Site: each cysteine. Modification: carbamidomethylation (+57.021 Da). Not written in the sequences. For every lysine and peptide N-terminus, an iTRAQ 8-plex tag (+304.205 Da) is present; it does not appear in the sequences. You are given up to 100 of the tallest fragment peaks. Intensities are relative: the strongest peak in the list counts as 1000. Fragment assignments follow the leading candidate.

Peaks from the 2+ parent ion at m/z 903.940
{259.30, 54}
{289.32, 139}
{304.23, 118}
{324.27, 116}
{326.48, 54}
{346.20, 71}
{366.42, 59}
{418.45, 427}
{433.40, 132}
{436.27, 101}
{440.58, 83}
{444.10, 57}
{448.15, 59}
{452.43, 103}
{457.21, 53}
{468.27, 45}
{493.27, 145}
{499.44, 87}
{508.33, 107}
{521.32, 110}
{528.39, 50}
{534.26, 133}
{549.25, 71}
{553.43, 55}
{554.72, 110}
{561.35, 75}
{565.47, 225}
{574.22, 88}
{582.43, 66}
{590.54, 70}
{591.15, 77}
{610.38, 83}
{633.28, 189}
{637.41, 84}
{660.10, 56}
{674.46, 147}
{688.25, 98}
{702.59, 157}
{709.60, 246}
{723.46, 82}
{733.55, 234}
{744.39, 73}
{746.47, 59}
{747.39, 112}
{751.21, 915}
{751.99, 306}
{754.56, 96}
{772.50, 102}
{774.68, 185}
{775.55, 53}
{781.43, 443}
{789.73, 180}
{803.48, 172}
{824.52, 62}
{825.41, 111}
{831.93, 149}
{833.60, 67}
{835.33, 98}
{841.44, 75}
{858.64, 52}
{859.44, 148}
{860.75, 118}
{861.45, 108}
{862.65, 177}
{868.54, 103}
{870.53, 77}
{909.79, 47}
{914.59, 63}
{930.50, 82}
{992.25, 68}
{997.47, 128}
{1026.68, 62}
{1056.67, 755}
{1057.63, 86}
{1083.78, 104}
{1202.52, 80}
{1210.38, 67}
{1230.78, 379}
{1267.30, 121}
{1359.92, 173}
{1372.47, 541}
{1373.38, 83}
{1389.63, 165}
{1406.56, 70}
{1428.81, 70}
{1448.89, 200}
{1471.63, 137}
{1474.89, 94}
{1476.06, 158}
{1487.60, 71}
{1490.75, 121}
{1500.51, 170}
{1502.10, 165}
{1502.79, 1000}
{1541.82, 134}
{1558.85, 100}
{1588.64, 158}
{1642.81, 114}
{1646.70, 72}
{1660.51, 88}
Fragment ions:
781.43  y6
1056.67  y8
1389.63  y10
418.45  b1
751.21  b3
1026.68  b5
1083.78  b6
1230.78  b7
1359.92  b8
733.55  b3-H2O
1502.79  b9-NH3
723.46  a3
870.53  a4
1057.63  y8 isotope
Best candidate: LW(+31.99)DFQGFECIR
Estimated confidence: 0.90
Competing matches: none
PTMs: dioxidation on W2 | Matched intensity: 34% | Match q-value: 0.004 | From protein: Platelet-activating factor acetylhydrolase IB subunit alpha (Pafah1b1, P63004) | Protein positions: 176-186 | Neutral mass: 1805.865 Da | Residues whose order the peaks leave open: W2-D3, F4-Q5, C9-R11

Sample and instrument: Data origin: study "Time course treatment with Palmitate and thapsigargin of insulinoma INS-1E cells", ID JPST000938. The sample was sourced from Rattus rattus. Recorded for this sample: material: INS-1E insulinoma cells; strain: INS-1E. Proteins were proteolysed with trypsin. Instrument and fragmentation method: LTQ Orbitrap Velos, CID. Expect fragment mass errors of up to 0.5 m/z.